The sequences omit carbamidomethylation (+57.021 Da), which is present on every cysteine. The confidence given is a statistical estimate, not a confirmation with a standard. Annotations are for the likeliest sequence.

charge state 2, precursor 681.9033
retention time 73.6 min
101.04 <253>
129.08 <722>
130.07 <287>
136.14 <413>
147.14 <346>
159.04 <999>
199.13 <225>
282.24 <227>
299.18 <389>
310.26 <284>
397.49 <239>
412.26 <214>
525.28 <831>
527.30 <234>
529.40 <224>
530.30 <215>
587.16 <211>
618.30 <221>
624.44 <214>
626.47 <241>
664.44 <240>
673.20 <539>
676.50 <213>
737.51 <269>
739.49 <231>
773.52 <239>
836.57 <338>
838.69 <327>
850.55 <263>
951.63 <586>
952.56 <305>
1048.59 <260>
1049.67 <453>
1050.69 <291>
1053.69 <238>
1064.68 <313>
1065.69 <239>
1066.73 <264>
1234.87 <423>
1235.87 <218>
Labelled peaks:
| m/z | ion |
|---|---|
| 147.14 | y1+ +K |
| 310.26 | y2+ +Y |
| 525.28 | y4+ +SQ |
| 624.44 | y5+ +V |
| 737.51 | y6+ +L |
| 836.57 | y7+ +V |
| 951.63 | y8+ +D |
| 1064.68 | y9+ +I |
| 1234.87 | y11+ +GI |
| 299.18 | b3+ +KGI |
| 412.26 | b4+ +I |
| 527.30 | b5+ +D |
| 626.47 | b6+ +V |
| 739.49 | b7+ +L |
| 838.69 | b8+ +V |
| 1053.69 | b10+ +SQ |
| 282.24 | b3-NH3+ |
| 673.20 | parent-H2O++ |
| 136.14 | Imm-Y |
| 952.56 | y8+ M+1 |
| 1065.69 | y9+ M+1 |
| 1235.87 | y11+ M+1 |
Proposed sequence: KGIIDVLVSQYK (secure)
Mods: none
Elemental formula: C63H107N15O18
Calculated monoisotopic mass: 1361.7919 Da
Error: +0.1 ppm
Intensity explained: 56%
Bond coverage: 9 of 11
Protein match: Uncharacterized protein (TGME49_243930, S8F712)
Residues: 206-217
Precursor neutral mass: 1361.792 Da
Order taken from the database: G2-I3, S9-Q10

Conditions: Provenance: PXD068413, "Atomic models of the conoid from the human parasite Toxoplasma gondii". The sample was prepared from Toxoplasma gondii. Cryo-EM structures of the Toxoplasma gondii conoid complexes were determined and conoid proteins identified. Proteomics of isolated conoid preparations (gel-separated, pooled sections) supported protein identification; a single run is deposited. Proteins were proteolysed with trypsin. The instrument in this experiment was Orbitrap Eclipse. Low-resolution MS/MS; allow 0.5 m/z on fragment masses.